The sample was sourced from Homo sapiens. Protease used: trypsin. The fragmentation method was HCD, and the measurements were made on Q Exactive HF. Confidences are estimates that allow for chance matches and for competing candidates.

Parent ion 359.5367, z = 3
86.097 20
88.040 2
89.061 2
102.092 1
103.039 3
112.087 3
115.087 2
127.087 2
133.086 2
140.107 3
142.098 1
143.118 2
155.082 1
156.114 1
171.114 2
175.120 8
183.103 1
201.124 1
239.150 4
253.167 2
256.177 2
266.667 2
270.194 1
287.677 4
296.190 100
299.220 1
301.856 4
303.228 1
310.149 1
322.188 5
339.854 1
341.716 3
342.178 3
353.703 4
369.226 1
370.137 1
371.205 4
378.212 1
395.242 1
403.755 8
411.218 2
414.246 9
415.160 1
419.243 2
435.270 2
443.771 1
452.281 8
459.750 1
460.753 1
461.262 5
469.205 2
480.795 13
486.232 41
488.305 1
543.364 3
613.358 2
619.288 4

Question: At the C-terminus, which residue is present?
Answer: R, that is, arginine.

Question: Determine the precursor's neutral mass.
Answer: By the relation M = (m/z − 1.00728) × 3, M is 1075.588 Da.

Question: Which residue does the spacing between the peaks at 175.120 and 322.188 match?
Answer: Delta = 147.068; match: phenylalanine (F) (residue mass 147.068).

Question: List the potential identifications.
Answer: VRDDLRFR
Reliability: 0.99
Lower-ranked matches: none

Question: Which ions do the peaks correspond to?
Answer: 175.120 (y1) | 322.188 (y2) | 296.190 (y4^2) | 353.703 (y5^2) | 411.218 (y6^2) | 256.177 (b2) | 371.205 (b3) | 486.232 (b4) | 378.212 (b6^2) | 461.262 (y3-17) | 287.677 (y4-17^2) | 239.150 (b2-17) | 469.205 (b4-17) | 270.194 (internal LR) | 86.097 (Imm-L/I) | 88.040 (Imm-D) | 112.087 (Imm-R-17)

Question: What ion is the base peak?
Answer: That peak, m/z 296.190, is y4^2: the last 4 residues (LRFR), charge 2+.

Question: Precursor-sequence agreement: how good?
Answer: The theoretical m/z is 359.5368, which gives an error of -0.4 ppm.

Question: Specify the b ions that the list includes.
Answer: b2, b3, b4 and b6.

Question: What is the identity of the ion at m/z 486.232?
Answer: m/z: 486.232 | Ion: b4 | Description: the first 4 residues (VRDD), charge 1+